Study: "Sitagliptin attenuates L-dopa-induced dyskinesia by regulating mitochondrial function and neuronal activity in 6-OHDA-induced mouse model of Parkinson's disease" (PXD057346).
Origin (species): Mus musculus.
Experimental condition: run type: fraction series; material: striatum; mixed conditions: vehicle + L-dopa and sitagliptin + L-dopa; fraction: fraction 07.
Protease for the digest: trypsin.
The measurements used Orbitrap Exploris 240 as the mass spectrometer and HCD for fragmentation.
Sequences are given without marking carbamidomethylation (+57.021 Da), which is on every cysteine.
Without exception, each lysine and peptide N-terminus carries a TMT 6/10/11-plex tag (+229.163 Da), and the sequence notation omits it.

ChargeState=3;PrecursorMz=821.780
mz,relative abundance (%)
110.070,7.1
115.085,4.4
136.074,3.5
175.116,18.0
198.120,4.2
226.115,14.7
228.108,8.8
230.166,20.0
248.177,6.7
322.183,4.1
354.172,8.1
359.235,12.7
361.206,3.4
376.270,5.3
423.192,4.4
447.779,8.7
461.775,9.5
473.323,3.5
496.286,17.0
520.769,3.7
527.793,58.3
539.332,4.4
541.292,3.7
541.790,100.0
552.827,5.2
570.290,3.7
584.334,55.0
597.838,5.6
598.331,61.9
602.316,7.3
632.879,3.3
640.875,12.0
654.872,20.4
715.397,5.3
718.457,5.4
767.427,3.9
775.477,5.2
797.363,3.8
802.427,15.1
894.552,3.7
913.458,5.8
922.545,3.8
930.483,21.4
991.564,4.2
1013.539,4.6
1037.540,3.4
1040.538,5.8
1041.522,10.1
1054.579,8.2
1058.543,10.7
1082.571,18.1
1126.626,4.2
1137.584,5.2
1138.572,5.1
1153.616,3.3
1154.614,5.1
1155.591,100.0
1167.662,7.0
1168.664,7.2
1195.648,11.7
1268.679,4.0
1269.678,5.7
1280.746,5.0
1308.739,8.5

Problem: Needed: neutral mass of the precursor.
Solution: With 1.00728 as the proton mass, (m/z − 1.00728) × 3 = 2462.318 Da.

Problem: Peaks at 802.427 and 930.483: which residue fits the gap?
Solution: It works out to 128.056, which fits glutamine (Q) (residue mass 128.059).

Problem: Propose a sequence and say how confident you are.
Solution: MKGFCLIPQQSINEAIR (high)

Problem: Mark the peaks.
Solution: 541.790 = b5^2 | 1155.591 = y10 | 598.331 = b6^2 | 930.483 = y8 | 654.872 = b7^2 | 230.166 = intact tag | 1082.571 = b5 | 175.116 = y1 | 802.427 = y7 | 226.115 = internal PQ | 359.235 = y3 | 1195.648 = b6 | 1058.543 = y9 | 1041.522 = y9-NH3 | 461.775 = b4^2 | 1308.739 = b7 | 1054.579 = a5 | 354.172 = internal PQQ | 602.316 = y5 | 1168.664 = a6 13C | 1167.662 = a6 | 913.458 = y8-NH3 | 1040.538 = y9-H2O | 1269.678 = y11 13C | 718.457 = b2 | 715.397 = y6 | 775.477 = b3 | 1137.584 = y10-H2O | 1138.572 = y10-NH3 | 1280.746 = a7 | 198.120 = internal PQ-CO | 1268.679 = y11 | 767.427 = b9^2 | 922.545 = b4 | 894.552 = a4 | 520.769 = y9-H2O^2 | 361.206 = b1